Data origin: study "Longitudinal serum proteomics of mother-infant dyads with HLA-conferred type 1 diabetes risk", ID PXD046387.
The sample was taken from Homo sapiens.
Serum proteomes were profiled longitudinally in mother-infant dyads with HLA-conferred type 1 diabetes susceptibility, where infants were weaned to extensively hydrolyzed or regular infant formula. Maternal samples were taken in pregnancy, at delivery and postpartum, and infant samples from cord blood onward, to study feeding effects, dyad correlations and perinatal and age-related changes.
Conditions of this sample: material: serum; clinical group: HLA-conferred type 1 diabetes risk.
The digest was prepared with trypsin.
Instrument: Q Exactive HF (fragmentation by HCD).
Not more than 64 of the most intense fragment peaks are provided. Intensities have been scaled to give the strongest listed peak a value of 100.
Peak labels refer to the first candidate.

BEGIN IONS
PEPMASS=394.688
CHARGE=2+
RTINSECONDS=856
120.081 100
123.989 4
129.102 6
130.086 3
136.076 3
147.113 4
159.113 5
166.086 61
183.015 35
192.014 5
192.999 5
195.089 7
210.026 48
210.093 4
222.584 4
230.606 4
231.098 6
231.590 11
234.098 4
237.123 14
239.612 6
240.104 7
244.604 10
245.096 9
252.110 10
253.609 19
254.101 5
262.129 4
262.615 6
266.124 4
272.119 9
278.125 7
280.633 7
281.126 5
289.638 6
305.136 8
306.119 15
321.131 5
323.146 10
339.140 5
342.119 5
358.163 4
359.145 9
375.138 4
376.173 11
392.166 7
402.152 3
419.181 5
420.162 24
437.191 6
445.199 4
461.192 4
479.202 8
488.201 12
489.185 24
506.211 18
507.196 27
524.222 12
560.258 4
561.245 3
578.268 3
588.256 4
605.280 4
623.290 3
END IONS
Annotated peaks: 166.086 [y1 +F] | 323.146 [b3 +QGH] | 437.191 [b4 +N] | 524.222 [b5 +S] | 262.615 [b5 2+] | 623.290 [b6 +V] | 305.136 [b3-H2O] | 306.119 [b3-NH3] | 419.181 [b4-H2O] | 420.162 [b4-NH3] | 210.093 [b4-H2O 2+] | 506.211 [b5-H2O] | 507.196 [b5-NH3] | 253.609 [b5-H2O 2+] | 254.101 [b5-NH3 2+] | 605.280 [b6-H2O] | 195.089 [GH internal] | 252.110 [HN internal] | 321.131 [HNS-H2O internal] | 339.140 [HNS internal] | 120.081 [F immonium]
Peptide call: QGHNSVF 90%
Formula: C34H49N11O11
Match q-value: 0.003
Source protein: Hemopexin (HPX, P02790)
Location: 103-109
Taxon: Homo sapiens
Specificity: one end was not made by the enzyme